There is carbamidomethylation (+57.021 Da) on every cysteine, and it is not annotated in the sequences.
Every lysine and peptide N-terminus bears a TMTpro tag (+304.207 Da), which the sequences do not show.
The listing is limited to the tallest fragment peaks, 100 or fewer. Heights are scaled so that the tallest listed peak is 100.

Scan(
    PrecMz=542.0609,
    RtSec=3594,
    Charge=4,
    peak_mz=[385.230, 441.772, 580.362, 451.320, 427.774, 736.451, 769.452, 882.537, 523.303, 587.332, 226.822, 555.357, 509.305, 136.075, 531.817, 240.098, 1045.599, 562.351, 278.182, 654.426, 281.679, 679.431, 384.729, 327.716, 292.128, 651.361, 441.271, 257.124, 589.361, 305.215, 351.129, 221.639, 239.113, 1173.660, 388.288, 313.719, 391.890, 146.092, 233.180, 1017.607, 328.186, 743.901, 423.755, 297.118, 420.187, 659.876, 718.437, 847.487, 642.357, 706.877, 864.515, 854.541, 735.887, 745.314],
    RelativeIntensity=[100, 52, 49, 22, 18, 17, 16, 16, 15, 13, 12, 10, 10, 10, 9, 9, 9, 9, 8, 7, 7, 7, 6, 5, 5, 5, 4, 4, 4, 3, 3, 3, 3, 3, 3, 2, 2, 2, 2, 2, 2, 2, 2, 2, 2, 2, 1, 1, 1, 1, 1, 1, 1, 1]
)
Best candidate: HLVDLYQQQGVEK
Conf.: very high
Formula: C85[13C]14H159N21[15N]4O28
Calculated mass: 2164.2137 Da
Mass error: +0.3 ppm
Bonds covered: 12 of 12
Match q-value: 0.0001
Observed mass: 2164.214 Da
Peak assignments:
136.075 → imm(Y)
221.639 → b1^2+
257.124 → QQ internal
278.182 → b2^2+
281.679 → y2-18^2+
292.128 → YQ internal
305.215 → tag ion
327.716 → b3^2+
328.186 → LVD internal
385.230 → b4^2+
420.187 → YQQ internal
423.755 → y5-18^2+
441.271 → LVDL internal
441.772 → b5^2+
451.320 → y1
523.303 → b6^2+
555.357 → b2
562.351 → y2-18
580.362 → y2
587.332 → b7^2+
651.361 → b8^2+
654.426 → b3
679.431 → y3
706.877 → b9-17^2+
718.437 → y4-18
736.451 → y4
743.901 → b10^2+
769.452 → b4
847.487 → y5-17
854.541 → a5
864.515 → y5
882.537 → b5
1017.607 → a6
1045.599 → b6
1173.660 → b7

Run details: Digestion was done with trypsin. What were the spectra measured on? Orbitrap Fusion Lumos.